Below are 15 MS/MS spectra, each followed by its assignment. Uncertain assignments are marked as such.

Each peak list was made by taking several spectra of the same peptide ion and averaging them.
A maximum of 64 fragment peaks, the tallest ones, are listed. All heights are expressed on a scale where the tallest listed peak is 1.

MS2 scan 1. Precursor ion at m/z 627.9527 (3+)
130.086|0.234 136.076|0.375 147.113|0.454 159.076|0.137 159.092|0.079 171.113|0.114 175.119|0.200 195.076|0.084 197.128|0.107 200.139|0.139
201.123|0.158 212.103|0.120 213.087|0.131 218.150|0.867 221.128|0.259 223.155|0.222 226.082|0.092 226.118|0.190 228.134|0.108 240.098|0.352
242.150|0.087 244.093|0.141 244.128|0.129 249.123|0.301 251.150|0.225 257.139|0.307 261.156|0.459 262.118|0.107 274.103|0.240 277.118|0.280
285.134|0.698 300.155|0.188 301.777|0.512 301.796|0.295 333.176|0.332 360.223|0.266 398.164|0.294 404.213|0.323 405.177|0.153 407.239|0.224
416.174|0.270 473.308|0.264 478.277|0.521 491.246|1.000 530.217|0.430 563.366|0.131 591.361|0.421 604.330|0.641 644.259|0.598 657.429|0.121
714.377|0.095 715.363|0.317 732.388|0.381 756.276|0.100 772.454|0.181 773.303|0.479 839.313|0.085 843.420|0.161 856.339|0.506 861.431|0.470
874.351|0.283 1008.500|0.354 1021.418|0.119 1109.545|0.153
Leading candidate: HFMNNETFEQLSADAK, confident
Fragment annotation:
y5	491.246
y2	218.150
b2	285.134
y6	604.330
b5	644.259
b7-H2O	856.339
b6	773.303
y8	861.431
y1	147.113
b4	530.217
y7	732.388
y9	1008.500
y3	333.176
y4	404.213
y7-NH3	715.363
a2	257.139
int. TF	249.123
b3-H2O	398.164
b7	874.351
int. FE	277.118
b3	416.174
int. TF-CO	221.128
int. SAD	274.103
y1-NH3	130.086
y8-H2O	843.420
y2-NH3	201.123
int. FEQ	405.177
y10	1109.545
int. NE	244.093
y2-H2O	200.139
int. SA	159.076
b8	1021.418
b6-NH3	756.276
y7-H2O	714.377
int. NE-H2O	226.082
int. QL	242.150

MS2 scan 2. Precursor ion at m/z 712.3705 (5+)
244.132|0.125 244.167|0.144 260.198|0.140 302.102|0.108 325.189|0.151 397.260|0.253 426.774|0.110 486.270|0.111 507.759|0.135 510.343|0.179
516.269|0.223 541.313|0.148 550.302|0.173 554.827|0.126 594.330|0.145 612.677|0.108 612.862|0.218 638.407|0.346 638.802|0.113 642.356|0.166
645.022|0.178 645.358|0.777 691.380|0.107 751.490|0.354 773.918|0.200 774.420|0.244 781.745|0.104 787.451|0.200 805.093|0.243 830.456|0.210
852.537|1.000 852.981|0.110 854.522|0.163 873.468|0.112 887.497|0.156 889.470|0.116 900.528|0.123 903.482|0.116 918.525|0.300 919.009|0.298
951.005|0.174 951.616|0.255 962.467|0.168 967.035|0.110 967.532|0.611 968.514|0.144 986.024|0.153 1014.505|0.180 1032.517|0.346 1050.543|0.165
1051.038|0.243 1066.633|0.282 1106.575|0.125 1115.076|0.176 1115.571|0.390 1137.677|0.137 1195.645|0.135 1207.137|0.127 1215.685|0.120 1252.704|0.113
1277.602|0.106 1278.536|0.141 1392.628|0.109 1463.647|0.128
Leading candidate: GKNQLTFN(+0.98)QIALEEAGRYAAEDADVTLQLHLK, confident
Fragment annotation:
y7	852.537
y20^2 M+1	1115.571
y6	751.490
y5	638.407
b9	1032.517
y9	1066.633
y8	951.616
y3	397.260
y22^3	805.093
y19^2 M+1	1051.038
b9-H2O	1014.505
y4	510.343
y20^2	1115.076
b6	642.356
y19^2	1050.543
y18^2	986.024
b5	541.313
y2	260.198
y10	1137.677
b9-H2O^2	507.759
y22^2	1207.137
y20-NH3^2	1106.575
y11	1252.704
y7^2	426.774
int. DAD	302.102
y12^2	691.380

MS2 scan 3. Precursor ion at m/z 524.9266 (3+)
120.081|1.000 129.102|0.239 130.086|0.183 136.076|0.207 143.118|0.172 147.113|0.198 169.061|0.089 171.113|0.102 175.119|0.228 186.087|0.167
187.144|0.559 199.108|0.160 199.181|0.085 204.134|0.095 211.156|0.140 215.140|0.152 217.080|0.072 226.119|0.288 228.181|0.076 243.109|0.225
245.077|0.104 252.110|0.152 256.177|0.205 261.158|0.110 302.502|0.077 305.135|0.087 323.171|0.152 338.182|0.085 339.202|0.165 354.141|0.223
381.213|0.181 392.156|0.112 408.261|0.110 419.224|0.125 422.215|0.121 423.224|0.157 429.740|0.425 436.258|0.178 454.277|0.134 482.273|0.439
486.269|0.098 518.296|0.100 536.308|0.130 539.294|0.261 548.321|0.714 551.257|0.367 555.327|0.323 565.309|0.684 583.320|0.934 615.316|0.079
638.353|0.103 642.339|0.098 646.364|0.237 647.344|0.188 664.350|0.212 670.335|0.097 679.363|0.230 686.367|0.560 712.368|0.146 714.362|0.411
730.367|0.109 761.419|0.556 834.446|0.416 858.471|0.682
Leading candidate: HNAVEIFDEVNTGK, confident
Fragment annotation:
imm F	120.081
b5	551.257
y1-H2O	129.102
b6	664.350
y1	147.113
y6	647.344
y1-NH3	130.086
b2	252.110
y4	419.224
b4	422.215
y5	518.296
y2	204.134
b3-H2O	305.135

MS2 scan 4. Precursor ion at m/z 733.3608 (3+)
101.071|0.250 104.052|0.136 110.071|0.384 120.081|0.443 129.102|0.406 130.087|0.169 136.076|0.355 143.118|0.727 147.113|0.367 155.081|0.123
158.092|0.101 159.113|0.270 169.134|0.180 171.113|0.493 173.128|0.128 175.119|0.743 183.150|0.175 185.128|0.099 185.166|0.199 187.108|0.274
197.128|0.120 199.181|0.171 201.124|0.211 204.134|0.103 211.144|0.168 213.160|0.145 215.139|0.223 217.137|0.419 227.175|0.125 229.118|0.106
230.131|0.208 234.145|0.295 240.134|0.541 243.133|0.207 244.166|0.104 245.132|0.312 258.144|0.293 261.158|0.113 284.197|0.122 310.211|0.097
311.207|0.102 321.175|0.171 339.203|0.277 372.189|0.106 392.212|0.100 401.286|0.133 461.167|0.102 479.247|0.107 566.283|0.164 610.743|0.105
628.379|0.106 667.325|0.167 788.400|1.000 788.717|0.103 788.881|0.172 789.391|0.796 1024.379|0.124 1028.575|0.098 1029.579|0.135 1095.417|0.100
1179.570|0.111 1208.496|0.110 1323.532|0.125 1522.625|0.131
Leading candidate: GLSVLM(+15.99)LEAQDLACATSSASSK, probable
Fragment annotation:
a2	143.118
b2	171.113
y1-H2O	129.102
y1	147.113
y2	234.145
b3	258.144
b4-H2O	339.203
imm Q	101.071
y3	321.175
y1-NH3	130.087
y7	667.325
y6	566.283
imm M	104.052
y5	479.247
y4	392.212

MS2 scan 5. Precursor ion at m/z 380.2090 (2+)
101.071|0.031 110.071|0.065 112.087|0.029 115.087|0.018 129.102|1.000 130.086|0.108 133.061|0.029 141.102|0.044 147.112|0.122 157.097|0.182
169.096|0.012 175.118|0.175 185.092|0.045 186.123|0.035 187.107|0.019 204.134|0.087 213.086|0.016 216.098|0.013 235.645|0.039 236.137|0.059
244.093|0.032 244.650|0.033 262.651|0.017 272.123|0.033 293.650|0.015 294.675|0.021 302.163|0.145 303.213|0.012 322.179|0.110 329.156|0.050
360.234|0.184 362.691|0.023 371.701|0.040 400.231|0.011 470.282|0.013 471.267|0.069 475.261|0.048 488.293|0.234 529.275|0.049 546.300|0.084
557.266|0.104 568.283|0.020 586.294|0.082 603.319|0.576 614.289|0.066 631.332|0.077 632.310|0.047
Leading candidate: GVDQGKR, confident
Fragment annotation:
a2	129.102
y5	603.319
y4	488.293
y3	360.234
b2	157.097
y1	175.118
y5^2	302.163
y5-NH3	586.294
y4-NH3	471.267
y4-NH3^2	236.137
int. GK	186.123
b3	272.123
y4^2	244.650
int. DQ	244.093
imm Q	101.071
imm R-NH3	112.087
y5-NH3^2	293.650
y4-H2O	470.282
int. DQ-CO	216.098
y2	303.213

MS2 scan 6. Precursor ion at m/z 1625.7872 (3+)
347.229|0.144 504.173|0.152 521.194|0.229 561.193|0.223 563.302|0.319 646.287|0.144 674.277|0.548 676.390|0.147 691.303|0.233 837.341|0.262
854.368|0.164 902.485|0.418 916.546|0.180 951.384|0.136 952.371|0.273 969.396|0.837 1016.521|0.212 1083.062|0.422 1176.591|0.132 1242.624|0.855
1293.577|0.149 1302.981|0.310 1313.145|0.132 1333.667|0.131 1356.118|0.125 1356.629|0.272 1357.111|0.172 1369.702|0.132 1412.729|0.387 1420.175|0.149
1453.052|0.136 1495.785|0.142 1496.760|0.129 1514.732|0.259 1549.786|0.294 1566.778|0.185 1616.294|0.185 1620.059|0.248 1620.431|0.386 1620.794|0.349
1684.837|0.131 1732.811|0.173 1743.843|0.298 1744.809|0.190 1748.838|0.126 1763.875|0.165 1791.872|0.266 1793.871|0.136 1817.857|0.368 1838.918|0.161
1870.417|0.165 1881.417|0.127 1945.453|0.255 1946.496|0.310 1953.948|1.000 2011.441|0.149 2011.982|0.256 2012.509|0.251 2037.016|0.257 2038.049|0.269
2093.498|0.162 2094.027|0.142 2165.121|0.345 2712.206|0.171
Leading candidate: GYDNAGLYDPAGVGGTHVMYVLHHADKPNLYHGLPENPEISETVK, probable
Fragment annotation:
y11	1242.624
b9	969.396
b7-NH3	674.277
y19^2	1083.062
y8	902.485
y13	1412.729
y19	2165.121
y5	563.302
y14	1549.786
b9-NH3	952.371
b26^2 M+1	1356.629
y18 M+1	2038.049
y32^2	1791.872
b8-NH3	837.341
y18	2037.016
y36-NH3^2	1945.453
b7	691.303
b5	521.194
b6-NH3	561.193
y9	1016.521
b18	1744.809
b26^2 M+2	1357.111
b8	854.368
b5-NH3	504.173
b13	1293.577
b27^2	1420.175
y6	676.390
y3	347.229
b9-H2O	951.384
y24^2	1369.702
y23^2	1313.145
b26^2	1356.118

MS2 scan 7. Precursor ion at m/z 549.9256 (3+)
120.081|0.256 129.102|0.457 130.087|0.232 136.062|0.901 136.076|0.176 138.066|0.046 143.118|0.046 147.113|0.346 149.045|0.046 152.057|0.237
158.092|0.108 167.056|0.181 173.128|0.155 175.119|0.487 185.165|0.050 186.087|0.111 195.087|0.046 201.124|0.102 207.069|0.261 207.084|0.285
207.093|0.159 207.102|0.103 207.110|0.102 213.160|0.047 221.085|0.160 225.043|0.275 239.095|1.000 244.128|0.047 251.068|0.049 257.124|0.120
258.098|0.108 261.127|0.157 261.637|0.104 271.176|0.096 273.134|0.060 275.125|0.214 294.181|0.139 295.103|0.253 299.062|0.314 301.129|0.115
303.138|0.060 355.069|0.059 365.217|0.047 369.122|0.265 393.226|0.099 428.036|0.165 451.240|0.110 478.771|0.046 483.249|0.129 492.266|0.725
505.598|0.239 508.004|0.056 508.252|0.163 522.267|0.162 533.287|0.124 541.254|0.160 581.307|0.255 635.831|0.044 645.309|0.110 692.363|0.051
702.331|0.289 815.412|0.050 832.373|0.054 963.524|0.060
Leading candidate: HHSLGEGN(+0.98)IGHDAFR, confident
Fragment annotation:
y1	175.119
y6	702.331
imm F	120.081
b2	275.125
y4	508.252
y5	645.309
y1-NH3	158.092
y3	393.226
y7	815.412
b2^2	138.066

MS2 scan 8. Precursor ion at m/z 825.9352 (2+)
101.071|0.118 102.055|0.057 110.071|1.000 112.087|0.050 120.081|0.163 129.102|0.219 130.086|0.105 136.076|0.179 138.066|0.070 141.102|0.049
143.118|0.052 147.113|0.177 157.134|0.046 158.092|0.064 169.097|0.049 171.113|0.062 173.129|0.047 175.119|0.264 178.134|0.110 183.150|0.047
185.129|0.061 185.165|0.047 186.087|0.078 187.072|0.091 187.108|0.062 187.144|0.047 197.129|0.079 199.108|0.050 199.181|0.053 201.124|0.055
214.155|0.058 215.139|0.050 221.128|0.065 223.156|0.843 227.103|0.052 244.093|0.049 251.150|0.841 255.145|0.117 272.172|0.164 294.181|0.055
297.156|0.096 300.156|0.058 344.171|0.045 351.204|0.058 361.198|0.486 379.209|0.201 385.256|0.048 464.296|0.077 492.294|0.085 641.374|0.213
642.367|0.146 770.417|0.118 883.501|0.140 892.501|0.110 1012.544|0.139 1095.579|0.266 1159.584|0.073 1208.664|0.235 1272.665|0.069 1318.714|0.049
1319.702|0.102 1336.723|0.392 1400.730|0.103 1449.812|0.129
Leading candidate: HLQIM(+15.99)ELEGAQLPR, confident
Fragment annotation:
imm H	110.071
a2	223.156
b2	251.150
b3-H2O	361.198
y12-CH4SO	1336.723
y10-CH4SO	1095.579
y1	175.119
y11-CH4SO	1208.664
y6	641.374
b3	379.209
y2	272.172
y6 M+1	642.367
y8	883.501
y9	1012.544
y13-CH4SO	1449.812
imm Q	101.071
y7	770.417
y2-NH3	255.145
y12	1400.730
int. EG	187.072
b4	492.294
a4	464.296
y10	1159.584
y11	1272.665
y1-NH3	158.092
int. LEG	300.156
imm E	102.055
imm R-NH3	112.087
y3	385.256

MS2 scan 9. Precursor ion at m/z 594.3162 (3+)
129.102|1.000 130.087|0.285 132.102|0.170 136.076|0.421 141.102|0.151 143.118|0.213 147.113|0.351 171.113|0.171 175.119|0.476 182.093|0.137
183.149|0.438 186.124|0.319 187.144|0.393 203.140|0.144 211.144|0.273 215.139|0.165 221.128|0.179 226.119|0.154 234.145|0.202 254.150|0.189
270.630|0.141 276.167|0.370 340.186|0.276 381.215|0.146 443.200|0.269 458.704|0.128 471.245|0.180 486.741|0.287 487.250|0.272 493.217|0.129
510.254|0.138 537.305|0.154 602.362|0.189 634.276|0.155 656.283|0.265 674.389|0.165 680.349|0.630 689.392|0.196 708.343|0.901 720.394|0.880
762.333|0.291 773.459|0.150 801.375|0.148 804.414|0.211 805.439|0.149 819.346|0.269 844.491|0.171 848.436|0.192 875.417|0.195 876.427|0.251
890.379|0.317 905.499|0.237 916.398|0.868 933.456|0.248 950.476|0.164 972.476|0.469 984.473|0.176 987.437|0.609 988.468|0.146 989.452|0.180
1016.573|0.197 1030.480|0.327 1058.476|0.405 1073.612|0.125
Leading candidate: GNDRPPAPAGKPLEFSK, confident
Fragment annotation:
y1-H2O	129.102
b7	708.343
y6	720.394
a7	680.349
y1	147.113
y1-NH3	130.087
int. PLE	340.186
int. PLEF	487.250
b4	443.200
b9	876.427
b10	933.456
y2	234.145
a9	848.436
int. PAG	226.119
y10^2	537.305
y15^2	805.439
y3	381.215
b5^2	270.630
y4	510.254

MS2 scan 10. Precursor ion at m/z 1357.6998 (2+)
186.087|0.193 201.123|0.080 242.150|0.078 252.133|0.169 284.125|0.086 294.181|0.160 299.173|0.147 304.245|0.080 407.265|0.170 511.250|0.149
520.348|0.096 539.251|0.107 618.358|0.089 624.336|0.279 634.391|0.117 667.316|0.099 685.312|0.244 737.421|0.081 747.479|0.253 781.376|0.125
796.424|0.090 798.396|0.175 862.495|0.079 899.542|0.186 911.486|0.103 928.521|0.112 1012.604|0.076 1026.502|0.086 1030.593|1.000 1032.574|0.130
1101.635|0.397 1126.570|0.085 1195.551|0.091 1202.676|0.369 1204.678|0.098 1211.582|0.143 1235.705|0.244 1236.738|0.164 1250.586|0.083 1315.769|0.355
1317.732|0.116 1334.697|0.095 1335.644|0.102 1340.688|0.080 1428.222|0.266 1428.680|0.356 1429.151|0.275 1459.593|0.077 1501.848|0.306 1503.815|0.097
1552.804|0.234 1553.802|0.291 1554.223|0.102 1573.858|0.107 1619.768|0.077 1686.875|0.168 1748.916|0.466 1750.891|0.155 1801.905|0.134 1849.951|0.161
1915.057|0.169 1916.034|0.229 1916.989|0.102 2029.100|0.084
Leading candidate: GQLEQ(+0.98)EILDN(+0.98)AWLTAPADLNILFK, confident
Fragment annotation:
y9	1030.593
y10	1101.635
y11	1202.676
y12	1315.769
y13	1501.848
int. PADLNI	624.336
y6	747.479
y17	1916.034
b2	186.087
y3	407.265
y2	294.181
int. PADLN	511.250
b3	299.173
b7-H2O	781.376
y5	634.391
b5-H2O	539.251
y4	520.348
b11-H2O	1195.551
int. PAD	284.125
y18	2029.100
y7	862.495

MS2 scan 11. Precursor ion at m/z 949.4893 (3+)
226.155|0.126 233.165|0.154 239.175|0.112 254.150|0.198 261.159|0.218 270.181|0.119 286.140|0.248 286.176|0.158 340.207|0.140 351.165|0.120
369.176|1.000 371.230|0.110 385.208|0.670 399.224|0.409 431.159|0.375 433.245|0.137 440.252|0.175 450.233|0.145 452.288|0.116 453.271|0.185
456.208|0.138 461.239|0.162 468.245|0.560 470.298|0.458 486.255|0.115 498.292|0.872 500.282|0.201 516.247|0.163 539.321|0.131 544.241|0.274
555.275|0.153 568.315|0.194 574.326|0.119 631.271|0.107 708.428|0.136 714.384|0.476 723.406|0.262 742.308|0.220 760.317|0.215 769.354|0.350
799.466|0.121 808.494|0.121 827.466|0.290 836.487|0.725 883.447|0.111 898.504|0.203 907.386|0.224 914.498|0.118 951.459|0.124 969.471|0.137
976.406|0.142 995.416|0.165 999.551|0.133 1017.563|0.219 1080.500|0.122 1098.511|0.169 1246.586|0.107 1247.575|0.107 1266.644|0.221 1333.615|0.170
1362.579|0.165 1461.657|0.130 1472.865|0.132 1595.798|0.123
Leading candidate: GIVDLPLQPMSDISEFSPGVDVVFLAT, probable
Fragment annotation:
int. PGVD	369.176
b5	498.292
b8	836.487
b4	385.208
int. PGVDV	468.245
a5	470.298
int. PMSD	431.159
int. PMSDI	544.241
b12	1266.644
y10	1017.563
int. PGV	254.150
int. DVVF	461.239
y3-H2O	286.176
y4-H2O	433.245
b7	708.428
y10-H2O	999.551
b15	1595.798
a8	808.494
b3	270.181
int. LPLQ	452.288
int. PMSDIS	631.271

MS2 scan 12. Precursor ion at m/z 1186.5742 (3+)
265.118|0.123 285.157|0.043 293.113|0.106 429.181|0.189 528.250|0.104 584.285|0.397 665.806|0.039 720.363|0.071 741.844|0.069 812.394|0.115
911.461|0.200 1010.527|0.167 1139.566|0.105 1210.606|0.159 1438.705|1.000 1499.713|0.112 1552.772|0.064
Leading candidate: GVQTN(+0.98)MVYHGNQVALTYEIPMAEVVLDFFDR, possible; else GVQTNMVYHGN(+0.98)QVALTYEIPMAEVVLDFFDR, possible
Fragment annotation, assuming the first:
y12	1438.705
y4	584.285
y7	911.461
int. PMAE	429.181
y8	1010.527
y10	1210.606
int. TY	265.118
y6	812.394
int. YE	293.113
y9	1139.566
int. PMAEV	528.250
b14-H2O^2	741.844
b28-NH3^2	1552.772
b3	285.157
b12^2	665.806

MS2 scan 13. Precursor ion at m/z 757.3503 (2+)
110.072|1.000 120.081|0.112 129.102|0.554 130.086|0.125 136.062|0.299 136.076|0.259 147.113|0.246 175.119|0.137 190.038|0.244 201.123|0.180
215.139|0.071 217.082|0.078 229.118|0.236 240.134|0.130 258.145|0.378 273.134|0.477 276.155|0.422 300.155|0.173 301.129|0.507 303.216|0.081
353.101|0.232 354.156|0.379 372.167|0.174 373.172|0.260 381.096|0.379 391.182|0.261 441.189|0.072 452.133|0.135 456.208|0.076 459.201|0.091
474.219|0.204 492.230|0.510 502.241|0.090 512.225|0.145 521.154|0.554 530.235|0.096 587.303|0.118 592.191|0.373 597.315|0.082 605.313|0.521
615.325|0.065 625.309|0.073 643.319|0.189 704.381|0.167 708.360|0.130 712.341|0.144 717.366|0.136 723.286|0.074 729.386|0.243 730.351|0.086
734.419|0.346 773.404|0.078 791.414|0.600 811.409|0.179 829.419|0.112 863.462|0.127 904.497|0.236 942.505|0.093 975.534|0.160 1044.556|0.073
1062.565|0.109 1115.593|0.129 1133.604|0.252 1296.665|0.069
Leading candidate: H(+79.97)YASAISVLTDEK, confident
Fragment annotation:
imm H	110.072
y7	791.414
b4-H2O	521.154
y1-H2O	129.102
y5	605.313
y4	492.230
y2	276.155
b2	381.096
y2-H2O	258.145
b5-H2O	592.191
y3	391.182
y3-H2O	373.172
imm Y	136.076
y11	1133.604
y1	147.113
a1	190.038
y8	904.497
a2	353.101
y4-H2O	474.219
int. IS	201.123
y6	704.381
y9	975.534
b3	452.133
precursor-H3PO4^2	708.360
y11-H2O	1115.593
y1-NH3	130.086
y5-H2O	587.303
y10	1062.565
int. LTDE	459.201
y7-H2O	773.404
int. TD	217.082
b6	723.286
y10-H2O	1044.556
int. LT	215.139
y12	1296.665

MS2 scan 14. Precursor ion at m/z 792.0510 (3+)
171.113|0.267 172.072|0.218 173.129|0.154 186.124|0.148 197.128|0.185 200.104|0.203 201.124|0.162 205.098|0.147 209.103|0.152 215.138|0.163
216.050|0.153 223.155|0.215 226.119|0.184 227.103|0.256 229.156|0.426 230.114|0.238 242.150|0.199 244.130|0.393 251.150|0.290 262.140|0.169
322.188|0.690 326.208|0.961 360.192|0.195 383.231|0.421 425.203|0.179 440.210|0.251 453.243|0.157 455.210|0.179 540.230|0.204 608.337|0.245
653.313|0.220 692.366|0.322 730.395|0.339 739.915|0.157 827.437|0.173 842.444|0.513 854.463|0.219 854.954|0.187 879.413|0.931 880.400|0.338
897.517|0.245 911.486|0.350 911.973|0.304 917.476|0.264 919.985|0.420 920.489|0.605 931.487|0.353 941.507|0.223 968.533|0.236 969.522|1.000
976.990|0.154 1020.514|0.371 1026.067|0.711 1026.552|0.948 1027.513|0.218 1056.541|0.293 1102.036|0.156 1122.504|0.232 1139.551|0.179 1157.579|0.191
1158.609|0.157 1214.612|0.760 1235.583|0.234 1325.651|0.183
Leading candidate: GNYSMGVREQIIFPEIDYDK, confident
Fragment annotation:
y7	879.413
y2-H2O	244.130
y17^2	1020.514
y15^2	911.486
y15^2 M+1	911.973
y7^2	440.210
b11	1235.583
b10	1122.504
y5	653.313
b2	172.072
y4	540.230
int. PEID	455.210
y9	1139.551
y3	425.203
y2	262.140
y18^2	1102.036
y16^2	976.990

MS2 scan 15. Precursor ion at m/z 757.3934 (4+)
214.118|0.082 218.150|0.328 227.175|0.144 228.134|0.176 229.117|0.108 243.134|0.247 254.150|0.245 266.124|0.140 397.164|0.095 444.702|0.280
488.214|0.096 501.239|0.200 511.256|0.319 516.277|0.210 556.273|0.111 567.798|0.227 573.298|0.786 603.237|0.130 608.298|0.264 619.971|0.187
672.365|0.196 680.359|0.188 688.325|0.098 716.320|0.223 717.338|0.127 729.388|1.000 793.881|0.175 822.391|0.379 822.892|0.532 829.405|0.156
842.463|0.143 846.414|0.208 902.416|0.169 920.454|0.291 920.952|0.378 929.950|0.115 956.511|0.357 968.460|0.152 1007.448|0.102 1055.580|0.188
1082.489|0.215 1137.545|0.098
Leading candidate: HQMPAWHLITADGQGITLVN(+0.98)IGVGPSNAK, likely; else HQMPAWHLITADGQ(+0.98)GITLVNIGVGPSNAK, unlikely
Fragment annotation, assuming the first:
y8	729.388
y6	573.298
b15^2 M+1	822.892
b15^2	822.391
b17-NH3^2	920.952
y2	218.150
b17-H2O^2	920.454
b7^2	444.702
int. VGP	254.150
y5	516.277
b8^2	501.239
y7	672.365
b17^3	619.971
b14^2	793.881
int. LI	227.175
y9	842.463
b2	266.124
y6-NH3	556.273
int. N(+0.98)I	229.117
b3	397.164
int. GVG	214.118

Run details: organism=Escherichia coli. Peptides were fragmented with HCD.